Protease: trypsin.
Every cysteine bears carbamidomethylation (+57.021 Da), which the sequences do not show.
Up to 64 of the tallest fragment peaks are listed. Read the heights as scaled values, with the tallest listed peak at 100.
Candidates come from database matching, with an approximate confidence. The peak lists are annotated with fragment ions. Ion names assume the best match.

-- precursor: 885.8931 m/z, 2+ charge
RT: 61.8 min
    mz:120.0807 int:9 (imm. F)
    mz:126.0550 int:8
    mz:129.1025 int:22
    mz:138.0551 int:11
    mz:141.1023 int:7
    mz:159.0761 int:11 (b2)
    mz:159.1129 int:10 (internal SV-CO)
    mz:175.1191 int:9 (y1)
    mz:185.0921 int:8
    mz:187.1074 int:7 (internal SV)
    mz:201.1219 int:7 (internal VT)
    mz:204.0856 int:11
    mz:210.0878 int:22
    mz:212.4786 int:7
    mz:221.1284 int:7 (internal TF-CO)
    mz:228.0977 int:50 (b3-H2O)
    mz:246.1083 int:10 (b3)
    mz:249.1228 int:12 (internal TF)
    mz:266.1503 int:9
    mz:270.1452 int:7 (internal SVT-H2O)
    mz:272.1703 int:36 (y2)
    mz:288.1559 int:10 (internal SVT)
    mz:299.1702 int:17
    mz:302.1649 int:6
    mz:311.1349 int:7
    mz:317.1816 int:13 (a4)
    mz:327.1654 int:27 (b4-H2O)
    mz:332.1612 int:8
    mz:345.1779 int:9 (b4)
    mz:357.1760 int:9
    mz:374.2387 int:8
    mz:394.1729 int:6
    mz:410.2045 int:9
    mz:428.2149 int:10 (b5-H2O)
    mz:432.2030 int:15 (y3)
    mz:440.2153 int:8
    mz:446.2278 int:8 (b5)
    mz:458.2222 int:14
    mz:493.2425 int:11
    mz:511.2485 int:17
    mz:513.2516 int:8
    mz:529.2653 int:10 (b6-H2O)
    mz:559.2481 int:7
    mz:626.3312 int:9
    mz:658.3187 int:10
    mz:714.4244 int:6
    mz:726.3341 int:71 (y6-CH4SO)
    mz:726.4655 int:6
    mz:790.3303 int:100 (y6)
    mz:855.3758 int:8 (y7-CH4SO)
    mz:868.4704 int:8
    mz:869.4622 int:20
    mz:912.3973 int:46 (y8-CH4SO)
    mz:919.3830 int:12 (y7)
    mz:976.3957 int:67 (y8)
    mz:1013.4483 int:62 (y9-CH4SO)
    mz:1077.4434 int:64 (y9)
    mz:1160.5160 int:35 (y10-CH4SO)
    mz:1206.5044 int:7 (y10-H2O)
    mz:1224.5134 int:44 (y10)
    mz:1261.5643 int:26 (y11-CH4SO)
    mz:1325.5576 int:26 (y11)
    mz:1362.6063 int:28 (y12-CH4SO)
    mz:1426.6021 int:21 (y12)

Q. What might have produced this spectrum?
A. {"ASSVTTFTGEPNM(ox)CPR": "high, 99%"}

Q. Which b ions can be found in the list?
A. b2, b3, b4 and b5.

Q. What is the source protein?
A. Cysteine-rich protein 2 (Crip2, Q9DCT8), residues 113 to 128.

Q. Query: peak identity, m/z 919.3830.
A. The peak at m/z 919.3830 belongs to y7, i.e. the last 7 residues (EPNMCPR), charge 1+.